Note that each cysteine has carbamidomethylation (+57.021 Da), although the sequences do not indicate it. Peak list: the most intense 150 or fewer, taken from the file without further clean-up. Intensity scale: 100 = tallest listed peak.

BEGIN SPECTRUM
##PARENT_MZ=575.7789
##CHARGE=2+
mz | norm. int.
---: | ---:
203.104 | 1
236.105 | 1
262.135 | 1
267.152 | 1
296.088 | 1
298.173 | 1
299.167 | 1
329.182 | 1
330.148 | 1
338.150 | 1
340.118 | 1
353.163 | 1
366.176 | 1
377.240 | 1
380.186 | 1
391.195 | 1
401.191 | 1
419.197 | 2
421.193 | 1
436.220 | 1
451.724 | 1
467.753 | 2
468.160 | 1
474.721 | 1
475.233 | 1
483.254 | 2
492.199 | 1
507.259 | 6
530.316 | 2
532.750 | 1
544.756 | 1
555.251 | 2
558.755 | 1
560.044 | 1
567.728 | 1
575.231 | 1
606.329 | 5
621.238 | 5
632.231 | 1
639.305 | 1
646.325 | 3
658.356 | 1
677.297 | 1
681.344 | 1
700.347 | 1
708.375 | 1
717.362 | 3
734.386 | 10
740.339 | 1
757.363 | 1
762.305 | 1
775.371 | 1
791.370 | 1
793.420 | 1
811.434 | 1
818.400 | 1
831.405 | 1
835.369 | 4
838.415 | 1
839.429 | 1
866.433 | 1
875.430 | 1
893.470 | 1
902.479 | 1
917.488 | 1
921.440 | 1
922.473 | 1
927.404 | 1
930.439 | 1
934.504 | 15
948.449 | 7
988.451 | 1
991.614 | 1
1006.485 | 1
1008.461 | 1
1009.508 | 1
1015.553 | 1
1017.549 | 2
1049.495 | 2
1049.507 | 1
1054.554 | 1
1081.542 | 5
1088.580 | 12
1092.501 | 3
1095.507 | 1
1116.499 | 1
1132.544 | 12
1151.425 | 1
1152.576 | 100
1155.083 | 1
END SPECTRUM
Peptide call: TTLK[hydroxyisobutyryl]EDDDK
Posterior probability: 40%
Runners-up: anything else - 60%
Observed mass: 1149.543 Da
Fragment matches: 203.104 [b2], 298.173 [b3-H2O], 530.316 [b4], 621.238 [y5], 757.363 [b6-NH3], 835.369 [y6], 930.439 [y7-H2O], 948.449 [y7], 1049.495 [y8]

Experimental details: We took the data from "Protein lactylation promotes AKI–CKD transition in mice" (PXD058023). Taxonomy: Mus musculus. Conditions of this sample: material: kidney. Protein digestion was performed with trypsin. What were the spectra measured on? timsTOF Pro. These are deconvoluted peaks, so an ion of higher charge, the precursor included, can appear at its 1+ m/z.